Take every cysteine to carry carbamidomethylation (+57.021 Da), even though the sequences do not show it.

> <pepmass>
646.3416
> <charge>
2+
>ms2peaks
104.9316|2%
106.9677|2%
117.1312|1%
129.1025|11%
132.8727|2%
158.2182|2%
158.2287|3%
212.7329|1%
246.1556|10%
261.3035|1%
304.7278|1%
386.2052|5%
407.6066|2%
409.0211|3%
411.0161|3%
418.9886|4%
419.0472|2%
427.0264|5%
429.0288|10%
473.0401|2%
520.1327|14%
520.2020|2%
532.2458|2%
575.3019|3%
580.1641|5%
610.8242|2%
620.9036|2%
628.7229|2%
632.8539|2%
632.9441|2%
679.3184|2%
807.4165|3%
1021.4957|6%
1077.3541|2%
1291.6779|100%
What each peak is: [(246.1556, "y2"), (386.2052, "b4"), (532.2458, "y5"), (575.3019, "y10++"), (610.8242, "y11++"), (679.3184, "y6"), (807.4165, "y7"), (1021.4957, "y9"), (1291.6779, "precursor")]
First choice: AAKDVKFGNDAR (0.90)
Modified residues: none | Molecular formula: C55H90N18O18 | Monoisotopic mass: 1290.6680 Da | Mass error: +0.5 ppm | Share of listed intensity explained: 60% | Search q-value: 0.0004 | Source protein: Chaperonin GroEL (groEL, P0A6F7) | Species: Escherichia coli | Measured neutral mass: 1290.669 Da

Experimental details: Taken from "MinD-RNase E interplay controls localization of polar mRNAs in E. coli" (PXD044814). This sample is of Escherichia coli origin. Recorded for this sample: strain: chi1488 (minicell-producing); material: minicells (cell poles); extract: anti-GFP pull-down of MS2-GFP-bound RNA, on-bead tryptic digest. Protein digestion was performed with trypsin. Mass spectrometer used: Q Exactive Plus. Processing: isotope clusters collapsed and converted to charge 1; other peaks left as measured.